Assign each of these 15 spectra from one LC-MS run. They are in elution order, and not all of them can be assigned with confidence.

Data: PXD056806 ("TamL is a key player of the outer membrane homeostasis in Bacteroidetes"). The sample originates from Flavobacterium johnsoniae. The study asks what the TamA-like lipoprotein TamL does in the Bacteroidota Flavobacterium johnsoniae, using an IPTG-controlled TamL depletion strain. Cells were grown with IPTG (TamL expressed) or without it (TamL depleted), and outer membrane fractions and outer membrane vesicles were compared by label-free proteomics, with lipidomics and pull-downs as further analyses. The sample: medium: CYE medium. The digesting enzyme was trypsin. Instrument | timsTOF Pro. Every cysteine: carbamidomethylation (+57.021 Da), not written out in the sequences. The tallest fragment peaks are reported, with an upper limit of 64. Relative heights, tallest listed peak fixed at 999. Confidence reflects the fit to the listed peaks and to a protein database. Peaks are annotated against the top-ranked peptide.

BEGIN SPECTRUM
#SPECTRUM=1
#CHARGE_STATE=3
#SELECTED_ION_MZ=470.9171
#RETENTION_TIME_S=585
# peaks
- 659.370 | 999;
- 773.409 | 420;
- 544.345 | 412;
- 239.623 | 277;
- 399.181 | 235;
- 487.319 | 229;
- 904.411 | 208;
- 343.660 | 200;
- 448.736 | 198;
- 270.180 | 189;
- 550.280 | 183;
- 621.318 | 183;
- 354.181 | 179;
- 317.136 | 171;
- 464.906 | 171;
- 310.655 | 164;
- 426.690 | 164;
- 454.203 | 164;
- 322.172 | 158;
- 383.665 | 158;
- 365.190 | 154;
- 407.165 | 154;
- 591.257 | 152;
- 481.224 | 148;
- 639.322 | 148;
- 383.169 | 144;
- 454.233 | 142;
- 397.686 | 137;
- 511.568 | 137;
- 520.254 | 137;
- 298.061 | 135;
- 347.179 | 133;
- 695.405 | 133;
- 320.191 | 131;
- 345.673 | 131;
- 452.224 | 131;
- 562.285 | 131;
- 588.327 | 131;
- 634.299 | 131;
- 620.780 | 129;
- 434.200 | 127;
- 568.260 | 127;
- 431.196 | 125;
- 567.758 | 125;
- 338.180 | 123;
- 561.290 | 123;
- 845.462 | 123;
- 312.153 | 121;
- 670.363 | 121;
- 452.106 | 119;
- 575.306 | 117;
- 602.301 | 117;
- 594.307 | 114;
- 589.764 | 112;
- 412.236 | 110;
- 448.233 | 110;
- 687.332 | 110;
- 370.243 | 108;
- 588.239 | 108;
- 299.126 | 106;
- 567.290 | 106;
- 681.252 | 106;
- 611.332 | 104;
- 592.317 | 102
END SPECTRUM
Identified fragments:
659.370 y7
773.409 y8
544.345 y6
487.319 y5
270.180 int GVL
464.906 prec-H2O^3
454.203 b9-NH3^2
434.200 b8^2
568.260 b12-NH3^2 isotope
567.758 b12-NH3^2
670.363 y13^2
448.233 b4-H2O
567.290 b5
Top hit: AHKETANDGAGVLK
Estimated probability: 90%
Alternatives: none close
Chemical formula: C59H99N19O21

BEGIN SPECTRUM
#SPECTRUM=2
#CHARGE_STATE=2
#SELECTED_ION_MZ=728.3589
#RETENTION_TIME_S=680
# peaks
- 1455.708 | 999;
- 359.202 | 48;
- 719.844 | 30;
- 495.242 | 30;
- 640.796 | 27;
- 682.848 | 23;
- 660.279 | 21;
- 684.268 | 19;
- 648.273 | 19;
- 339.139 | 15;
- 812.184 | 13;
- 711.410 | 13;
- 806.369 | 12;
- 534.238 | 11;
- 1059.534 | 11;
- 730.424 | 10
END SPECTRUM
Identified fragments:
1455.708 prec
359.202 y3
719.844 prec-NH3^2
495.242 b4
339.139 b3
Top hit: SHNRPYLNDSPR
Estimated probability: 90%
Alternatives: none close
Chemical formula: C61H94N22O20

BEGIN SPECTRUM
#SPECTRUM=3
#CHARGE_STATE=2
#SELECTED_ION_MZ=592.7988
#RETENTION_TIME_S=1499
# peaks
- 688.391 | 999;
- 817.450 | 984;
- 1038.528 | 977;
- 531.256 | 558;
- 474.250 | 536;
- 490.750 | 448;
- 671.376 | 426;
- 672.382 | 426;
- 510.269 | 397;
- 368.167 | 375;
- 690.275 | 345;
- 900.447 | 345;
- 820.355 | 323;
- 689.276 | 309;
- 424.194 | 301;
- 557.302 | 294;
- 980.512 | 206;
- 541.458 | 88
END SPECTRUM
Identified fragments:
688.391 y6
817.450 y7
490.750 y8^2
671.376 y6-NH3
510.269 y9-H2O^2
368.167 b3
557.302 y5-H2O
980.512 y8
Top hit: FGYELNGEKK
Estimated probability: 90%
Alternatives: none close
Chemical formula: C54H81N13O17

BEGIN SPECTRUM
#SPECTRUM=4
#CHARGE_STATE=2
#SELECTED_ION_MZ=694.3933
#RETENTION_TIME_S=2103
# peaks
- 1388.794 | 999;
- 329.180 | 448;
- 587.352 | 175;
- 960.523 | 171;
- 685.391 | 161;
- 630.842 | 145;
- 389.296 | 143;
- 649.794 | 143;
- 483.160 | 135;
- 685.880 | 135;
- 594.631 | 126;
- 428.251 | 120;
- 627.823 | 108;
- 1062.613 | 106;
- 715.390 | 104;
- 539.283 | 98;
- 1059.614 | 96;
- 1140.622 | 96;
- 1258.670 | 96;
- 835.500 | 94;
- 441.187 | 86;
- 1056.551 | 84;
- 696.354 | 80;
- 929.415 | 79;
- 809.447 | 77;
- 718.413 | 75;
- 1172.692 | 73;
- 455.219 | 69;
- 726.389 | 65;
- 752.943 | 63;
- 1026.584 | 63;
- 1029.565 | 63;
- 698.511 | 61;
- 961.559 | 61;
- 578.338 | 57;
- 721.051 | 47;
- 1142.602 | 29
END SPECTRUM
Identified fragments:
329.180 b3
960.523 y8
685.391 prec-H2O^2
685.880 prec-NH3^2
428.251 b4
539.283 b5-H2O
1059.614 y9
1140.622 b10
718.413 y6
1172.692 y10
578.338 y10-NH3^2
Top hit: TNIVELNKEVTK
Estimated probability: 90%
Alternatives: none close
Chemical formula: C60H106N16O21

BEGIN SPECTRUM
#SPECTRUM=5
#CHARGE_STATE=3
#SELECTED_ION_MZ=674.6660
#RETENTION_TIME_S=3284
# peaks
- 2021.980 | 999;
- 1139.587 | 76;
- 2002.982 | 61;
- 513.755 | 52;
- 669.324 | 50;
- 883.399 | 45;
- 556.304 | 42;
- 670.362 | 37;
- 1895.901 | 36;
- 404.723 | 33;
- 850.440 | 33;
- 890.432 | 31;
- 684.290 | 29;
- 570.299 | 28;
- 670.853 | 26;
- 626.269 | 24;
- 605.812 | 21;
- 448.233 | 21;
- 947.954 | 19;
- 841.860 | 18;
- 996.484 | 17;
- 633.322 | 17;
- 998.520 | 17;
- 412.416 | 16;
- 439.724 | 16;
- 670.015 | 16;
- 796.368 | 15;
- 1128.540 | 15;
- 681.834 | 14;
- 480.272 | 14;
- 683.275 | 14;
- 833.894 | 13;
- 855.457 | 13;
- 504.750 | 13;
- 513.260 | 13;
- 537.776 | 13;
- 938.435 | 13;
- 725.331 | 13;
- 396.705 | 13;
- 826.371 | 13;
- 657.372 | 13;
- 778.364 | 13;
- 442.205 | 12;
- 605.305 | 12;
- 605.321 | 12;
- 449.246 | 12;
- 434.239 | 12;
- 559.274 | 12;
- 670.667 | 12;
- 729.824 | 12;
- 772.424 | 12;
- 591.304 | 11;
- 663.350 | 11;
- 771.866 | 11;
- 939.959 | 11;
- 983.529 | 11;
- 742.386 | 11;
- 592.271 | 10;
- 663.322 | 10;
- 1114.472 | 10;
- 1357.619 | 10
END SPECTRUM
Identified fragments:
2021.980 prec
1139.587 b10
513.755 b9^2
883.399 y8
670.362 b12^2
404.723 b7^2
570.299 b10^2
626.269 y5
448.233 b8^2
996.484 y9
439.724 b8-NH3^2
796.368 y7
683.275 y6
504.750 b9-H2O^2
938.435 b17^2
778.364 y7-H2O
442.205 y8^2
605.305 b11-NH3^2
742.386 b14^2
Top hit: KDLSLNHSMISLGSCTMK
Estimated probability: 99%
Alternatives: none close
Chemical formula: C83H144N24O28S3

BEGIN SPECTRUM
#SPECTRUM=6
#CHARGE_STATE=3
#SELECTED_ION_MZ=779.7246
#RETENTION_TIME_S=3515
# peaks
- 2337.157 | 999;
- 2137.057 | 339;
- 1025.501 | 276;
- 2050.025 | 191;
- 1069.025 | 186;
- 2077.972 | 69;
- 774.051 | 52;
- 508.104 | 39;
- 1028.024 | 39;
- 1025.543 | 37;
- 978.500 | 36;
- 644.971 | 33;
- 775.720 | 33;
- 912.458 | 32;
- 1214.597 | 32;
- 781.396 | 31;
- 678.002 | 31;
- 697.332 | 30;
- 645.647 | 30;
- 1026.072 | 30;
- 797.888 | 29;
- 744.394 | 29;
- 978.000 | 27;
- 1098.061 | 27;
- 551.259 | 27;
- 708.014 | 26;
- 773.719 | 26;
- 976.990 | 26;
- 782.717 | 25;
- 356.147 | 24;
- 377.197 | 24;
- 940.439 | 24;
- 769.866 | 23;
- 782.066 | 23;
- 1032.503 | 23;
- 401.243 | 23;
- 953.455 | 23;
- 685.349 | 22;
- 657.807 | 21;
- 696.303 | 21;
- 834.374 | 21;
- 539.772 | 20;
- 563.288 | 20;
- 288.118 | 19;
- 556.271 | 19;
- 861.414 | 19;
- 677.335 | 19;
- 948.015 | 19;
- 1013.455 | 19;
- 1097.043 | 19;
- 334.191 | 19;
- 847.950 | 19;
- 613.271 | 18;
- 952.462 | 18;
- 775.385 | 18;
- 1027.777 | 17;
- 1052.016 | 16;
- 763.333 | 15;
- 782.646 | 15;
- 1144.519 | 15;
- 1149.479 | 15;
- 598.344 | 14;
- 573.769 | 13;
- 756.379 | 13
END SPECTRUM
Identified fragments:
2337.157 prec
2137.057 y18
1025.501 y17^2
2050.025 y17
1069.025 y18^2
2077.972 b18
774.051 prec-NH3^3
912.458 y15^2
744.394 y6
773.719 prec-H2O^3
976.990 y16^2
356.147 int PEE
847.950 y14^2
756.379 b7
Top hit: SLSPEELAKEEHKDFSSYIK
Estimated probability: 90%
Alternatives: none close
Chemical formula: C104H161N25O36

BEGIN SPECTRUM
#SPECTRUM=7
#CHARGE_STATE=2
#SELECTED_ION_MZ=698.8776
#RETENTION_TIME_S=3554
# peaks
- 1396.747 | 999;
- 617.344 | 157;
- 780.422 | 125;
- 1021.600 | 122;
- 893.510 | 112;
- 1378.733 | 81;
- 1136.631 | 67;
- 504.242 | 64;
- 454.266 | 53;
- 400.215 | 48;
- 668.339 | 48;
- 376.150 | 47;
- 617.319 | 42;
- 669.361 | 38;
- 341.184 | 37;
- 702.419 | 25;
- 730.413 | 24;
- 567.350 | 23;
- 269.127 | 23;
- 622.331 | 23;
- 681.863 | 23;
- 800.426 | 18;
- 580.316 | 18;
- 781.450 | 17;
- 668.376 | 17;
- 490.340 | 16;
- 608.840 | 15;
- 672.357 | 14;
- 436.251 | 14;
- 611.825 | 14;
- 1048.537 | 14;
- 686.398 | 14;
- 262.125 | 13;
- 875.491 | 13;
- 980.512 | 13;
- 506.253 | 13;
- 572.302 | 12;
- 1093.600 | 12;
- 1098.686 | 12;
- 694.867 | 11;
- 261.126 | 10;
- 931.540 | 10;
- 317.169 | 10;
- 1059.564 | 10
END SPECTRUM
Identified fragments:
1396.747 prec
617.344 y10^2
780.422 y6
1021.600 y8
893.510 y7
1136.631 y9
504.242 b4
454.266 int PDKL
400.215 y3-NH3
376.150 b3
617.319 b5
341.184 int PDK
702.419 a6
730.413 b6
567.350 int PDKLI
800.426 b7-NH3
580.316 y4
608.840 y10-NH3^2
611.825 b10^2
875.491 y7-H2O
980.512 b8
1093.600 b9
261.126 b2
Top hit: YPDKLISYIER
Estimated probability: 99%
Alternatives: none close
Chemical formula: C65H101N15O19

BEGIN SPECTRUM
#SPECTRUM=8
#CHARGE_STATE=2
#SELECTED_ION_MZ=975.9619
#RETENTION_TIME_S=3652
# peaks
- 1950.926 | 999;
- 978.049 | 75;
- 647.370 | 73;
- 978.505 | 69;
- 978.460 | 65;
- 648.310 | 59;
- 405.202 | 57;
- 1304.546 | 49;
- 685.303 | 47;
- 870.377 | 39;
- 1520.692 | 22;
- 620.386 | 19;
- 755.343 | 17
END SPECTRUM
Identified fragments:
1950.926 prec
647.370 b5
1304.546 y11
870.377 y7
755.343 y6
Top hit: KEYLLFTDADCYPTSK
Estimated probability: 60%
Alternatives: something else (confidence 40%)

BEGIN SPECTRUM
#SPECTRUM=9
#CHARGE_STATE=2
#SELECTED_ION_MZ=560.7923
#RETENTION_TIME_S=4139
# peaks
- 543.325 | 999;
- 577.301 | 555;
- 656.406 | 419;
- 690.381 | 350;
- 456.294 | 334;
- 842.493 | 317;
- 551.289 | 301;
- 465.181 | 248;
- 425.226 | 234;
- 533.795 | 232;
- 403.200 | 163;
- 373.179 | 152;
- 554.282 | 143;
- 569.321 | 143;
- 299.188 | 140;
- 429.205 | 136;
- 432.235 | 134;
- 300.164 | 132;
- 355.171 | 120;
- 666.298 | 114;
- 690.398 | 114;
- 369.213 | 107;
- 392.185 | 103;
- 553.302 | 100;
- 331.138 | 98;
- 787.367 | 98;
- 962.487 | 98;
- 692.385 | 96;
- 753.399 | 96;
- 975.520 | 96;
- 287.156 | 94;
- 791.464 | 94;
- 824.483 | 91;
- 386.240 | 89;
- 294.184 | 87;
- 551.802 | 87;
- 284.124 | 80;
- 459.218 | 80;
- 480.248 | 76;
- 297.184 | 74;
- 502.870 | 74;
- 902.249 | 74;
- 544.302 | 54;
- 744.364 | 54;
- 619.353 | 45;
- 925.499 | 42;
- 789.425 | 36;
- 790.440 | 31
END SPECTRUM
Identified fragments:
543.325 y5
656.406 y6
456.294 y4
842.493 y7
465.181 b3
369.213 int SPIA
824.483 y7-H2O
Top hit: DYWLSPIAR
Estimated probability: 99%
Alternatives: none close
Chemical formula: C53H77N13O14
Probably co-isolated: GSWVIPADFK, charge 2, m/z 560.29; its peaks: y2 294.184, b3 331.138, y4 480.248, y5 577.301, y6 690.381

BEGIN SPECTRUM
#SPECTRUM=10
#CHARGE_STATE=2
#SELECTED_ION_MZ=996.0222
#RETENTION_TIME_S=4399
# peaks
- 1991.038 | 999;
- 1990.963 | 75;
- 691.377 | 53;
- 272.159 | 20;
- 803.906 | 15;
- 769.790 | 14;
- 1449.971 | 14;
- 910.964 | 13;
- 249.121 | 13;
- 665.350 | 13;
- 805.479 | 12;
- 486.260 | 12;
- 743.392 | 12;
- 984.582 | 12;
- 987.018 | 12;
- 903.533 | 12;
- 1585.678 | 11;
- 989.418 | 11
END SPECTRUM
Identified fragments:
1991.038 prec
691.377 y7
272.159 b3
803.906 y15^2
910.964 y17^2
743.392 b7
987.018 prec-H2O^2
903.533 y9
Top hit: GITLKDDTDEVIGMVTVGK
Estimated probability: 90%
Alternatives: none close
Chemical formula: C85H147N21O31S

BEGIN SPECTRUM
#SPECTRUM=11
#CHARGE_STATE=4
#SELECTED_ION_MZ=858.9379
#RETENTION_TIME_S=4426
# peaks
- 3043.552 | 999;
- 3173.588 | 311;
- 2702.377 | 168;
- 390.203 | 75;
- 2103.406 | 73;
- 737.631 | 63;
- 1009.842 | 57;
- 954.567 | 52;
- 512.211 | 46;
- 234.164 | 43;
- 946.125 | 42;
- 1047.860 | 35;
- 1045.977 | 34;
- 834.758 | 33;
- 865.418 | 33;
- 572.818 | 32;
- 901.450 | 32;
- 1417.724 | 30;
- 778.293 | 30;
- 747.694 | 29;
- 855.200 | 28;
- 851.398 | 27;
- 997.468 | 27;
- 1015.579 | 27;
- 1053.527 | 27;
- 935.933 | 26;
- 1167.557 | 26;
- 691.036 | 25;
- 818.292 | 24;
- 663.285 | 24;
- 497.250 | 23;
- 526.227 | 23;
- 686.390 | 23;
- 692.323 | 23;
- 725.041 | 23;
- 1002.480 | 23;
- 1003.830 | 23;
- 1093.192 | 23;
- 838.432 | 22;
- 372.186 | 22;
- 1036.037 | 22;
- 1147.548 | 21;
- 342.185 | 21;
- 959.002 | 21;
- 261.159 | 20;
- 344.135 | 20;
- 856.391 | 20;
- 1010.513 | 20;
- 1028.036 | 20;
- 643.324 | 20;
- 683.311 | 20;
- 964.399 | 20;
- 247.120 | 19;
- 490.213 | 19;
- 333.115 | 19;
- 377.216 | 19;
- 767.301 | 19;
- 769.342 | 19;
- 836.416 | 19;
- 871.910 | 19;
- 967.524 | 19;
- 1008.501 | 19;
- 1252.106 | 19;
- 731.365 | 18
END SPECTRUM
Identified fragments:
3043.552 y28
2702.377 y25
390.203 b3
954.567 y9
901.450 y25^3
691.036 y19^3
372.186 b3-H2O
1036.037 y19^2
1147.548 b20^2
342.185 int PIM
959.002 y18-NH3^2
261.159 b2
967.524 y18^2
731.365 b6
Top hit: FLEPIMSNSETIHQFGNNAYGKPATGLNILR
Estimated probability: 60%
Alternatives: something else (confidence 40%)

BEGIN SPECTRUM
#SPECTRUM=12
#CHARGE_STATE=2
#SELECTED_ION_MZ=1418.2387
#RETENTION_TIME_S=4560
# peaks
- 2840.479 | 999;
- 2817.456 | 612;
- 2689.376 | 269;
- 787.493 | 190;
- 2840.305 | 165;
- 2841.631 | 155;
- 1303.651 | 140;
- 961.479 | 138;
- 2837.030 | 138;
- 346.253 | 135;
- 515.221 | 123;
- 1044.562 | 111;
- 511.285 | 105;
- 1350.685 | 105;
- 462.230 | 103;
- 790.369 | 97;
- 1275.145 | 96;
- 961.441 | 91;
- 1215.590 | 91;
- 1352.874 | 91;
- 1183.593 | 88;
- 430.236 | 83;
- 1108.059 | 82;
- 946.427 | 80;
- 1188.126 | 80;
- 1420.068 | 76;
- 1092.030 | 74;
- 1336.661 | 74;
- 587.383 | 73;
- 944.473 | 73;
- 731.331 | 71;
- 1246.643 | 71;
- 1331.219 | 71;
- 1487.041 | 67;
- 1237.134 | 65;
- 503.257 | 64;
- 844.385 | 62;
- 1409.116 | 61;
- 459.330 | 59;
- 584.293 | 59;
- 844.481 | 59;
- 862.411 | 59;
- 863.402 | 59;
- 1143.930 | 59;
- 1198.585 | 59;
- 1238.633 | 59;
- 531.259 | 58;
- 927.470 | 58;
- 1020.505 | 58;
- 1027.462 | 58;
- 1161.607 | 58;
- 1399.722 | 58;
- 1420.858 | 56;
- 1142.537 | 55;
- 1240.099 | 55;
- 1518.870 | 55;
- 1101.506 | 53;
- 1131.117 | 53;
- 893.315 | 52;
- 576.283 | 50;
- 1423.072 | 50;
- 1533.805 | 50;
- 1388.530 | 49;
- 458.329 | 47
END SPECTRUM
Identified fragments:
2689.376 b27
787.493 y7
1303.651 b14
961.479 b10
1044.562 y20^2
462.230 b4
1215.590 b13-NH3
587.383 y5
731.331 b8-NH3
844.385 b9-H2O
862.411 b9
1399.722 b15-NH3
576.283 b6
458.329 y4
Top hit: FTVNGGTANVGTIALTSNSNELSEIVVK
Estimated probability: 90%
Alternatives: none close
Chemical formula: C122H203N33O44

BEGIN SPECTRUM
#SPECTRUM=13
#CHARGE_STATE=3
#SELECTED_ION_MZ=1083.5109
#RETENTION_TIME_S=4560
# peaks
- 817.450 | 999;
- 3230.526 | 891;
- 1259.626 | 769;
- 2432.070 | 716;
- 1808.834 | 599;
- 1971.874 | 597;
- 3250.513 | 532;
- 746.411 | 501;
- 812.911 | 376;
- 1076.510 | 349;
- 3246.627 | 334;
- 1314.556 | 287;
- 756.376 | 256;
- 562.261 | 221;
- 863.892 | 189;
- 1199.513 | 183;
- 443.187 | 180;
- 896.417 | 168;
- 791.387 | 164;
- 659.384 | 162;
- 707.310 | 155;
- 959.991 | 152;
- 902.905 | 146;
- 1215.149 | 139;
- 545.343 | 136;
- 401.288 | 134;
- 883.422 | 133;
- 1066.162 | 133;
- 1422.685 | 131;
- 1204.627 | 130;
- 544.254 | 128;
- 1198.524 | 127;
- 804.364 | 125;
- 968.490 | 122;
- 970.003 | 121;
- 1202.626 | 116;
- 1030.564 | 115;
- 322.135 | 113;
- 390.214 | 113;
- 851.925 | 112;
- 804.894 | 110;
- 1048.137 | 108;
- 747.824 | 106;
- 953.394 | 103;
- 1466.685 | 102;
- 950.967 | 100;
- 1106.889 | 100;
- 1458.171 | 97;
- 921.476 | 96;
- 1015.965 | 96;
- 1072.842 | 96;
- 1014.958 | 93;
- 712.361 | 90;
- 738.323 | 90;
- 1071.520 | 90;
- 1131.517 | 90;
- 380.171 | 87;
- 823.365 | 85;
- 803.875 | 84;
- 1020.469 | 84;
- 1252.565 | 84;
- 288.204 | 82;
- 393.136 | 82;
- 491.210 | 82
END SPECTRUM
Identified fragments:
817.450 y8
1259.626 y13
2432.070 b23
1808.834 b17-H2O
1971.874 b18-H2O
746.411 y7
812.911 y16^2
562.261 b6
659.384 y6
707.310 b7-H2O
959.991 y19-NH3^2
545.343 y5
401.288 y3
1422.685 y14
544.254 b6-H2O
1198.524 b11
968.490 y19^2
1202.626 y12
1030.564 y10
953.394 b9-NH3
288.204 y2
Top hit: FGNVGSYNMDLDPTLTTYGGDNVASNSGILR
Estimated probability: 90%
Alternatives: none close
Chemical formula: C139H214N38O50S

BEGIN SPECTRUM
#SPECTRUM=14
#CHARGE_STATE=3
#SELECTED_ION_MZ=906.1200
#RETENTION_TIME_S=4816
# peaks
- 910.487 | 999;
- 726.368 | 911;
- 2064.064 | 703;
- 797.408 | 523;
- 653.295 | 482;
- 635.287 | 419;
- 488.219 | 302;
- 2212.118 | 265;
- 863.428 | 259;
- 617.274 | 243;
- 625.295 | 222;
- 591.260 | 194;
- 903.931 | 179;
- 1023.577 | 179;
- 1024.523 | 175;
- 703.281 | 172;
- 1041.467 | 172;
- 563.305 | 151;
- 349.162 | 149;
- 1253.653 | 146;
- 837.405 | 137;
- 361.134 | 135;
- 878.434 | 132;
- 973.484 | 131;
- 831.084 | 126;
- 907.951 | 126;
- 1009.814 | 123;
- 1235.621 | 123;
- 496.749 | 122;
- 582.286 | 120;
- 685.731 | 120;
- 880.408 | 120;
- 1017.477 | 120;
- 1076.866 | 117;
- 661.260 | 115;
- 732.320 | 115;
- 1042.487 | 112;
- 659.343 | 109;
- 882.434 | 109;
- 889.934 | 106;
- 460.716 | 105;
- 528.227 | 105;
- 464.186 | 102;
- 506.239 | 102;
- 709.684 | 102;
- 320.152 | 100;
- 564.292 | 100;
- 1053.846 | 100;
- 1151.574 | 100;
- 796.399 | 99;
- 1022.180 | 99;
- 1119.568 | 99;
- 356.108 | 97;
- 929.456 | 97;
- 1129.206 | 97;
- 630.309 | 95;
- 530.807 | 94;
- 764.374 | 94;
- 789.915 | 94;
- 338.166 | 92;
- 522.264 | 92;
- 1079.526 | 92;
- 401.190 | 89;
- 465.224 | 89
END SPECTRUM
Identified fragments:
910.487 y8
726.368 y6
2064.064 y19
797.408 y7
653.295 b6
635.287 b6-H2O
488.219 b5-H2O
863.428 y16^2
1023.577 y9
563.305 y5
361.134 int STGD
973.484 b9-H2O
1235.621 y11-NH3
401.190 b4-H2O
Top hit: AVM[Oxidation]TSFPQLSTGDIDNIIAYTSEVK
Estimated probability: 90%
Alternatives: none close
Chemical formula: C119H190N28O42S

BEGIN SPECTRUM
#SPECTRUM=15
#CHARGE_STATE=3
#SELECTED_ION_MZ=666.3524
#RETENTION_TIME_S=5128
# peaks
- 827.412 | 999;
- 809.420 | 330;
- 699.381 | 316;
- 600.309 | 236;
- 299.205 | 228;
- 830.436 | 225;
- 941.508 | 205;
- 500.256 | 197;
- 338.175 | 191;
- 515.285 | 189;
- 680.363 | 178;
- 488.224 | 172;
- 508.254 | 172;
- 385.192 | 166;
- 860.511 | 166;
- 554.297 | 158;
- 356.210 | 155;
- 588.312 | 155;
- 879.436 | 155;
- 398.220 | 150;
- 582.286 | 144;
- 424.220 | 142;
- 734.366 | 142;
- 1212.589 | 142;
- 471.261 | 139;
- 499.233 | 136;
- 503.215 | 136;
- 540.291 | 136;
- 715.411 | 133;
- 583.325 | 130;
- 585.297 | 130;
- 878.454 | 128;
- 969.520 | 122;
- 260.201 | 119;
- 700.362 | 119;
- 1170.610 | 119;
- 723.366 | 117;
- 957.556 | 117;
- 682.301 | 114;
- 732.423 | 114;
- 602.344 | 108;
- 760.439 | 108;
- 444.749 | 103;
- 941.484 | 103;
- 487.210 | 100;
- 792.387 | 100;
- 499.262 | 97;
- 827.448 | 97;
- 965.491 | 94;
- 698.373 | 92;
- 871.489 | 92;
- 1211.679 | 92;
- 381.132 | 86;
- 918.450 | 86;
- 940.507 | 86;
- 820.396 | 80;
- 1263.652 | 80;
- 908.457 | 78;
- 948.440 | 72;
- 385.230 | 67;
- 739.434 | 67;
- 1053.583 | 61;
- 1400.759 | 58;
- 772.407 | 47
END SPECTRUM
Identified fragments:
827.412 y7
699.381 b8
600.309 b7
941.508 y19^2
680.363 y6-H2O
554.297 y10-NH3^2
582.286 b7-H2O
585.297 y5
487.210 b6
698.373 y6
940.507 y8
1053.583 y9
Top hit: DASAAAIVSSALLELSSYTK
Estimated probability: 90%
Alternatives: none close
Chemical formula: C87H145N21O32